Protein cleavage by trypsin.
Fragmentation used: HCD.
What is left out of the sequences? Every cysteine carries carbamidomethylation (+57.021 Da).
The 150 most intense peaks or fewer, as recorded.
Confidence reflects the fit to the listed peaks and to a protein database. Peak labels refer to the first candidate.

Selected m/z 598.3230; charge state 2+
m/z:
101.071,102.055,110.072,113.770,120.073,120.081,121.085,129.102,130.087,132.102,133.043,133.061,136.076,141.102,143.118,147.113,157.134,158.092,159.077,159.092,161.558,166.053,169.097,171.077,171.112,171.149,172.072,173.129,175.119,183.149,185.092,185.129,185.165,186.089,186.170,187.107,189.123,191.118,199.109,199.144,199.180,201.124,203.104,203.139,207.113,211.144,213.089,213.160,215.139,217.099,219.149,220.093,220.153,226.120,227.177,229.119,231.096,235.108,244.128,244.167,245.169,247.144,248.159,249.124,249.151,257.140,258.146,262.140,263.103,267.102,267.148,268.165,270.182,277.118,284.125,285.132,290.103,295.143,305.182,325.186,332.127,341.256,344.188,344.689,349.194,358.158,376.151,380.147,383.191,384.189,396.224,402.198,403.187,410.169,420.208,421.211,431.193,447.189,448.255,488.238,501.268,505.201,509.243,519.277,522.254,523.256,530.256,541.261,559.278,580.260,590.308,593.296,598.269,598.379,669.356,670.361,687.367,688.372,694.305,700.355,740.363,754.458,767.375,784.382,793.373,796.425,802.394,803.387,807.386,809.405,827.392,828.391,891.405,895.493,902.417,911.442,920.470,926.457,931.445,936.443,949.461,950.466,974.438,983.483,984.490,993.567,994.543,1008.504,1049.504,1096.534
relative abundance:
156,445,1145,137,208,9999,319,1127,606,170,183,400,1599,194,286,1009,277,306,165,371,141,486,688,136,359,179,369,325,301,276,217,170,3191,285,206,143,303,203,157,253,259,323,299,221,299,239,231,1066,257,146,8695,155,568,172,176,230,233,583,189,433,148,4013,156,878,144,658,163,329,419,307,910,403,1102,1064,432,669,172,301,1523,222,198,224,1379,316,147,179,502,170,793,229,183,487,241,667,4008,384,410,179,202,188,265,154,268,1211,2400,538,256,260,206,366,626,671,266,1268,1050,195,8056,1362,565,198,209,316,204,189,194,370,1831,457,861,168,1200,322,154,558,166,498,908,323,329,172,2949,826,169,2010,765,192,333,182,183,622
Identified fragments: 120.081 (immonium F) | 121.085 (immonium F 13C) | 129.102 (y1-H2O) | 130.087 (y1-NH3) | 136.076 (immonium Y) | 147.113 (y1) | 185.165 (a2) | 186.170 (a2 13C) | 213.160 (b2) | 244.128 (y2-H2O) | 262.140 (y2) | 270.182 (b3) | 376.151 (internal-PYD) | 447.189 (internal-APYD) | 522.254 (y4) | 523.256 (y4 13C) | 593.296 (y5) | 740.363 (y6) | 827.392 (y7) | 828.391 (y7 13C) | 926.457 (y8) | 983.483 (y9) | 984.490 (y9 13C)
Candidates, best first: {"VIGVSFAPYDK": "99%"}
Modified residues: none | Elemental formula: C57H86N12O16 | Error: +2.5 ppm